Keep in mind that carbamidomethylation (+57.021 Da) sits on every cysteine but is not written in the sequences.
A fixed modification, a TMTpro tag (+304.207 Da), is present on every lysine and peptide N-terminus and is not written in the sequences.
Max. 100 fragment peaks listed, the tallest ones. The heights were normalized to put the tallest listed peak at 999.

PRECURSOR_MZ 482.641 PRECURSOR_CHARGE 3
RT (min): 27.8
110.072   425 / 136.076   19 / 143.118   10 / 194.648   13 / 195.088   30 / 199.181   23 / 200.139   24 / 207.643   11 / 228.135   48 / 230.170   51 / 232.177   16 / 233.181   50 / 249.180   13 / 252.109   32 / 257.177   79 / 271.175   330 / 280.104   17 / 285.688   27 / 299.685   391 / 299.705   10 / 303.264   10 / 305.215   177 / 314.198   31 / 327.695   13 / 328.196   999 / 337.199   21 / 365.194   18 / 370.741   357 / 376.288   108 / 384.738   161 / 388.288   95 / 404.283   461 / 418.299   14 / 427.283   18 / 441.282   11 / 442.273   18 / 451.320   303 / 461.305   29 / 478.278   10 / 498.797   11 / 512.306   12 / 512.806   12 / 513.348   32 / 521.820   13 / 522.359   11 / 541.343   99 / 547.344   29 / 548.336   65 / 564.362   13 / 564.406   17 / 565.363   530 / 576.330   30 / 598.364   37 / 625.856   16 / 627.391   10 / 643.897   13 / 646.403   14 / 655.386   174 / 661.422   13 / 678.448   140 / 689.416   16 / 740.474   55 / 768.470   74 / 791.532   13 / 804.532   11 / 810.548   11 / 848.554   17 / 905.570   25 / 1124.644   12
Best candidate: VHGGLINK
Estimated confidence: near certain, 98%
Formula: C53[13C]14H114N14[15N]4O16 | Share of listed intensity explained: 80% | Bonds covered: 7 of 7 | Order not shown by the fragments: none
Fragment matches:
328.196 b4++
565.363 y2
404.283 b1
110.072 imm(H)
299.685 b3++
271.175 b2++
451.320 y1
305.215 whole tag
655.386 b4
384.738 b5++
678.448 y3
376.288 a1
541.343 b2
768.470 b5
548.336 y2-NH3
740.474 a5
228.135 IN internal
598.364 b3
513.348 a2
252.109 HGG internal
195.088 HG internal
905.570 y6
200.139 IN-CO internal
365.194 HGGL internal
848.554 y5
661.422 y3-NH3
791.532 y4
521.820 y7++
441.282 b6++
627.391 a4

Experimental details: Sampled organism(s): Homo sapiens. Peptides were generated by digestion with trypsin. Acquisition: HCD on Q Exactive HF.